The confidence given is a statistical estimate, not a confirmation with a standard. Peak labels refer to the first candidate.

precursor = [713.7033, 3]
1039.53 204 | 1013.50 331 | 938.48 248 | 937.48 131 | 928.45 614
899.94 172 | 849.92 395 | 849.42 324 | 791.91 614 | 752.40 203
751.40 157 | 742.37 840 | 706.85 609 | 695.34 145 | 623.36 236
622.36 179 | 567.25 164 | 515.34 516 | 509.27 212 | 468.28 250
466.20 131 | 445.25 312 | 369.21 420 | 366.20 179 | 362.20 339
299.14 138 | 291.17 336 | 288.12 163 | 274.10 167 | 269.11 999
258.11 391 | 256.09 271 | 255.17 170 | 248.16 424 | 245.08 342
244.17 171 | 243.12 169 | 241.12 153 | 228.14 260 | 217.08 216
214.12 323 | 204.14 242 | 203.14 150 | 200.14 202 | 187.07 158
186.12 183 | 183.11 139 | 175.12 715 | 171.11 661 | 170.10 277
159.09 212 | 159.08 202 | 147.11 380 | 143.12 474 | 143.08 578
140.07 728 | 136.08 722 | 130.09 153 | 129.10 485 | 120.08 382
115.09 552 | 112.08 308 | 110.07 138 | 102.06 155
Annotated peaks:
* 175.12 = y(1)
* 515.34 = y(4)
* 706.85 = y(13) 2+
* 742.37 = y(14) 2+
* 791.91 = y(15) 2+
* 849.42 = y(16) 2+
* 899.94 = y(17) 2+
* 928.45 = y(18) 2+
* 1013.50 = y(20) 2+
* 171.11 = b(2)
* 143.12 = a(2)
* 228.14 = int(GLG)
* 256.09 = int(GTD-H2O)
* 274.10 = int(GTD)
* 136.08 = Imm-Y
* 849.92 = y(16) 2+ iso1
Peptide: IGLGTDVAGGYSSSMLDAIRR
Confidence: confident
Close rivals: n/a
Modified residues: none | Formula: C90H151N27O31S | Mass error: +4.2 ppm | Intensity explained: 37% | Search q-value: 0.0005 | Precursor neutral mass: 2138.088 Da

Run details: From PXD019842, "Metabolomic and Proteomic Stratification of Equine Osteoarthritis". Organism(s): Equus caballus. Sample conditions: material: synovial fluid; extract: ProteoMiner depleted. Digestion was done with trypsin. Instrument for these spectra: Q Exactive.